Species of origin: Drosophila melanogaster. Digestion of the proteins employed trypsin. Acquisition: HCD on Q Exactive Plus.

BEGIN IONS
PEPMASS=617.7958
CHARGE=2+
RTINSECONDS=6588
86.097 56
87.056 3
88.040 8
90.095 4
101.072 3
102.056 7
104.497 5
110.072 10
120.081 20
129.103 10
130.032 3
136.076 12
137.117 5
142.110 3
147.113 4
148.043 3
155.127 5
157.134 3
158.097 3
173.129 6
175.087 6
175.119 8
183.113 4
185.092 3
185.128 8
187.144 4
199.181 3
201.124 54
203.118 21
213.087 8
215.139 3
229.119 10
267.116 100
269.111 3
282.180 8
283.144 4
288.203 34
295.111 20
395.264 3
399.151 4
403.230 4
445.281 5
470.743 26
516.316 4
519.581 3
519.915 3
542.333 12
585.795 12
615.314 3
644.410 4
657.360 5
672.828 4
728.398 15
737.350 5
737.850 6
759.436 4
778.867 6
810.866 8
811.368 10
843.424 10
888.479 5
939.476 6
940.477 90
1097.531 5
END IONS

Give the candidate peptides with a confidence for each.
M[Oxidation]FPDADFLPR[Label:13C(6)15N(4)]
Chance of being right: 0.99

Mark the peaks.
imm. L/I at 86.097; imm. D at 88.040; imm. F at 120.081; internal-PD-CO at 185.092; y1+ at 185.128; internal-PD at 213.087; a2+ at 267.116; y2+ at 282.180; b2+ at 295.111; y3+ at 395.264; internal-PDAD at 399.151; y8++ at 470.743; y4+ at 542.333; p-CH4SO++ at 585.795; y5+ at 657.360; y6+ at 728.398; y7+ at 843.424; y8+ at 940.477

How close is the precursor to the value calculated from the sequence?
Theory gives m/z 617.7937; the error is then +3.5 ppm.

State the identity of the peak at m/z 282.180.
The ion at m/z 282.180 is y2+, corresponding to the last 2 residues (PR), charge 1+.